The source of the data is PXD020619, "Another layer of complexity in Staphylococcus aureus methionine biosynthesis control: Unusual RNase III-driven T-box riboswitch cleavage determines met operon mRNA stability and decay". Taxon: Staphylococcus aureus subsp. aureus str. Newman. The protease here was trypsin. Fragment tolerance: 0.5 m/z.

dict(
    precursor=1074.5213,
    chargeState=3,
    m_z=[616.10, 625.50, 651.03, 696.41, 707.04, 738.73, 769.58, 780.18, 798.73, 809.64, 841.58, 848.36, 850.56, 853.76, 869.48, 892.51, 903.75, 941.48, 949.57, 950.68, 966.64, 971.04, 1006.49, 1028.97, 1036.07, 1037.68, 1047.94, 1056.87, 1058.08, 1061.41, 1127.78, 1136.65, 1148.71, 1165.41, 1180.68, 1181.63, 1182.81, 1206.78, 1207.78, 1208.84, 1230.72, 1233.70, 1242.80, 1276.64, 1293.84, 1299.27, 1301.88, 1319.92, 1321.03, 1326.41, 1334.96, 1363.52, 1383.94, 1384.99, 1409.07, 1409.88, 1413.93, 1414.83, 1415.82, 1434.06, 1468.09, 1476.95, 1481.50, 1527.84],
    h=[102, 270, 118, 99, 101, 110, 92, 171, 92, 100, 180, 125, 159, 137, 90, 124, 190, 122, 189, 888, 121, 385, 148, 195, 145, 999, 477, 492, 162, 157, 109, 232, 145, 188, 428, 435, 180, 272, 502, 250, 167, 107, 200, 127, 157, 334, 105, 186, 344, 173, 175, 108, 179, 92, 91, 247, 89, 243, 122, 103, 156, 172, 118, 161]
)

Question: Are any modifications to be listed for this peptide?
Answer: The answer is yes: a heavy SILAC label on K2 and a heavy SILAC label on K29.

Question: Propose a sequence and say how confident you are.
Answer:
- AK[+8.0142]YGYDYETMAILTAIDEQSPDIAQGVDK[+8.0142] [99%]

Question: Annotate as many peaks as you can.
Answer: 616.10 is b10++ | 625.50 is y6 | 841.58 is a7 or b15-H2O++ | 848.36 is y16++ | 850.56 is b15++ | 869.48 is b7 | 950.68 is y9 | 1037.68 is y10 | 1127.78 is b20-H2O++ | 1136.65 is b20++ | 1148.71 is y11-NH3 | 1230.72 is b10 | 1233.70 is b22-H2O++ | 1242.80 is b22++ | 1299.27 is b23++ | 1334.96 is b24++ | 1409.88 is y13 | 1414.83 is b12 | 1415.82 is b12 isotope | 1476.95 is b27++ | 1527.84 is b13